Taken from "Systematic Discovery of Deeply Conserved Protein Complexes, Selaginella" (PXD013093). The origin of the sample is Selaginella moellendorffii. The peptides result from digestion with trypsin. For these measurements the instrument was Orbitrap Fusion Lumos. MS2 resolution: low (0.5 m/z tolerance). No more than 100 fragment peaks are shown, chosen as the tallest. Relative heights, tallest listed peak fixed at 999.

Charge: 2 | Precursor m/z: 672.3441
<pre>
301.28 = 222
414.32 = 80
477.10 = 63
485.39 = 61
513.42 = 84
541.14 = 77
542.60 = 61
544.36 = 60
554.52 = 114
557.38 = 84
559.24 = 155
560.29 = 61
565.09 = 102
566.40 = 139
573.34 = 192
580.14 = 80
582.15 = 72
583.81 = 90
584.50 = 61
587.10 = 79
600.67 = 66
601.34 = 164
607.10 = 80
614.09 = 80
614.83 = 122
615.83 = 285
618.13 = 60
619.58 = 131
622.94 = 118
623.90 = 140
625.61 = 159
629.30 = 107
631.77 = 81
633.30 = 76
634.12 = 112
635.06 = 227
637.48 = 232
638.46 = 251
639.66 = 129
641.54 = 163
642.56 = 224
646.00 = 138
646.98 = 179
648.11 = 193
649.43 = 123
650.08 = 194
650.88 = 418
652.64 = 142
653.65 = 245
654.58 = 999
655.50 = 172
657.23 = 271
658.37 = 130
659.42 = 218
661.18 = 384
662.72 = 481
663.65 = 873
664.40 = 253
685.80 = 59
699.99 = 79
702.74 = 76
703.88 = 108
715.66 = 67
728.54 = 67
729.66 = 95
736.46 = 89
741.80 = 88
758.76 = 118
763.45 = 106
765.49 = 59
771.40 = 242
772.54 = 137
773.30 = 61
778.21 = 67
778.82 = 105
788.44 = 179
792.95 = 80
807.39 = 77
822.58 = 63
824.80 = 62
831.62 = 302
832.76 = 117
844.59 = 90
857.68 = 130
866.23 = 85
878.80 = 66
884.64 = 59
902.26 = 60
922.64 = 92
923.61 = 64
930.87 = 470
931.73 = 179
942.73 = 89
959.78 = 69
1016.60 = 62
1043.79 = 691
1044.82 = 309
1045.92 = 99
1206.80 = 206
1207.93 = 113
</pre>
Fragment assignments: 573.34 = y5, 702.74 = y6 +E, 831.62 = y7 +E, 930.87 = y8 +V, 1043.79 = y9 +I, 1206.80 = y10 +Y, 301.28 = b2 +HY, 414.32 = b3 +I, 513.42 = b4 +V, 642.56 = b5 +E, 771.40 = b6 +E, 663.65 = precursor-18(2+), 772.54 = b6 13C, 832.76 = y7 13C, 931.73 = y8 13C, 1044.82 = y9 13C, 1207.93 = y10 13C
Rank 1: HYIVEEPTVEK - high, 99%
Mass error: -2.4 ppm
Explained intensity: 29%
Protein's organism: Selaginella moellendorffii
Precursor neutral mass: 1342.674 Da